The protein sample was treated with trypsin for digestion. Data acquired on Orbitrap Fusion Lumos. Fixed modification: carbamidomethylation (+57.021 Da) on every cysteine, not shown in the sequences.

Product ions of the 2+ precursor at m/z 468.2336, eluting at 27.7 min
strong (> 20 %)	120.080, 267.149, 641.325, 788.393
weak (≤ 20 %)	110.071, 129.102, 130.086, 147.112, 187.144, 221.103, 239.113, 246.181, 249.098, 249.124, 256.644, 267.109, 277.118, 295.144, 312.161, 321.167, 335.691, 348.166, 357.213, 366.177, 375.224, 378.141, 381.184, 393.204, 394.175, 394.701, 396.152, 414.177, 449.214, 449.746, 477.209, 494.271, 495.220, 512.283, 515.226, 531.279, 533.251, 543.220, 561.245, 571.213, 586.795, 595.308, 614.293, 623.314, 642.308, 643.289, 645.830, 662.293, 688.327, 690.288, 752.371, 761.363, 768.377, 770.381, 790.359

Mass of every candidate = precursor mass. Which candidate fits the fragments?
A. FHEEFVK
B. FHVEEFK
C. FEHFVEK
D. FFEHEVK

D, sequence FFEHEVK. b and y ions matched: 7 for A, 3 for B, 7 for C and 12 for D.

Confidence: confident
Peak labels: 147.112 is y1, 246.181 is y2, 375.224 is y3, 512.283 is y4, 256.644 is y4++, 641.325 is y5, 321.167 is y5++, 788.393 is y6, 394.701 is y6++, 295.144 is b2, 561.245 is b4, 690.288 is b5, 129.102 is y1-H2O, 130.086 is y1-NH3, 357.213 is y3-H2O, 494.271 is y4-H2O, 623.314 is y5-H2O, 312.161 is y5-H2O++, 770.381 is y6-H2O, 267.149 is a2, 533.251 is a4, 662.293 is a5, 239.113 is internal-EH-CO, 249.098 is internal-EH-H2O, 249.124 is internal-FE-CO, 267.109 is internal-EH, 277.118 is internal-FE, 348.166 is internal-HEV-H2O, 366.177 is internal-HEV, 378.141 is internal-EHE-H2O, 396.152 is internal-EHE, 414.177 is internal-FEH, 495.220 is internal-EHEV, 543.220 is internal-FEHE, 110.071 is imm H, 120.080 is imm F